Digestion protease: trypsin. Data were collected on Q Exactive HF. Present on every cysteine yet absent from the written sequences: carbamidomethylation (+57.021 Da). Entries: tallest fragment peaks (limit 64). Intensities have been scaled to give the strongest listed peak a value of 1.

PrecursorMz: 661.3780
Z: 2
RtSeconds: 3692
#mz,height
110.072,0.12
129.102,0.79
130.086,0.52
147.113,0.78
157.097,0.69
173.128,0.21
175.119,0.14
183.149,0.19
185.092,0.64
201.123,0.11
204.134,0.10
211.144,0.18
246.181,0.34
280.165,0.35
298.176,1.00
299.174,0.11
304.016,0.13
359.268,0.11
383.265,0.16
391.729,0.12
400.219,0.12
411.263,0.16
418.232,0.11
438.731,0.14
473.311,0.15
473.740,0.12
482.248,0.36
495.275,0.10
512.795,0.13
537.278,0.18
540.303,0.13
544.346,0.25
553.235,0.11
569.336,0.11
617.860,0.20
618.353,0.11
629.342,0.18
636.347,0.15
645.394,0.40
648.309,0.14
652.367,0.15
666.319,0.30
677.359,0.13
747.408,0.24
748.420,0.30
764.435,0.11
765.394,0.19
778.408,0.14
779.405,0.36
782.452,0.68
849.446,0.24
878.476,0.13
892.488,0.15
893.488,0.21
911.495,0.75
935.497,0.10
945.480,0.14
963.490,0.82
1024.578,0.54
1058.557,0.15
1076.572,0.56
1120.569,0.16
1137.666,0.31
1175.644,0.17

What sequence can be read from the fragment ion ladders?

With m/z 661.3780 and charge 2+, the precursor has a neutral mass of 1320.741 Da.

Series: y; read from: C-terminus; start: water plus a proton (19.018):
y1 147.113: +128.095 = K
y2 246.181: +99.068 = V
y3 359.268: +113.087 = L/I
y4 473.311: +114.043 = N
y5 544.346: +71.035 = A
y6 645.394: +101.048 = T
y7 782.452: +137.058 = H
y8 911.495: +129.043 = E
y9 1024.578: +113.083 = L/I
y10 1137.666: +113.088 = L/I
From the final y ion to the whole peptide (MH+): 184.08 = perhaps P + S (order unknown)

From a start of one proton (1.007), the b ions read from the N-terminal end:
b2 185.092: +184.085 = perhaps P + S (order unknown)
b3 298.176: +113.084 = L/I
b4 411.263: +113.087 = L/I
b5 540.303: +129.040 = E
b6 677.359: +137.056 = H
b7 778.408: +101.049 = T
b8 849.446: +71.038 = A
b9 963.490: +114.044 = N
b10 1076.572: +113.082 = L/I
b11 1175.644: +99.072 = V
Spacing between the final b ion and MH+ minus water: 128.09 = K

Putting the steps together: [184.085]LLEHTANLVK. This is not a full sequence. L = Leu or Ile.

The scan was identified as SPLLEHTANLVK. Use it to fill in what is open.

184.085: SP, 184.085 by calculation
Calculated mass 1320.740 Da; observed 1320.741 Da.

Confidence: 0.99
Annotated peaks: 147.11 -> y1; 246.18 -> y2; 359.27 -> y3; 473.31 -> y4; 544.35 -> y5; 645.39 -> y6; 782.45 -> y7; 391.73 -> y7++; 911.50 -> y8; 1024.58 -> y9; 512.80 -> y9++; 1137.67 -> y10; 569.34 -> y10++; 617.86 -> y11++; 185.09 -> b2; 298.18 -> b3; 411.26 -> b4; 540.30 -> b5; 677.36 -> b6; 778.41 -> b7; 849.45 -> b8; 963.49 -> b9; 482.25 -> b9++; 1076.57 -> b10; 1175.64 -> b11; 129.10 -> y1-H2O; 130.09 -> y1-NH3; 764.44 -> y7-H2O; 893.49 -> y8-H2O; 280.17 -> b3-H2O; 945.48 -> b9-H2O; 473.74 -> b9-NH3++; 1058.56 -> b10-H2O; 157.10 -> a2; 383.27 -> a4; 935.50 -> a9; 652.37 -> prec-H2O++; 183.15 -> PL-CO internal; 211.14 -> PL internal; 299.17 -> ANL internal; 400.22 -> TANL internal; 110.07 -> imm. H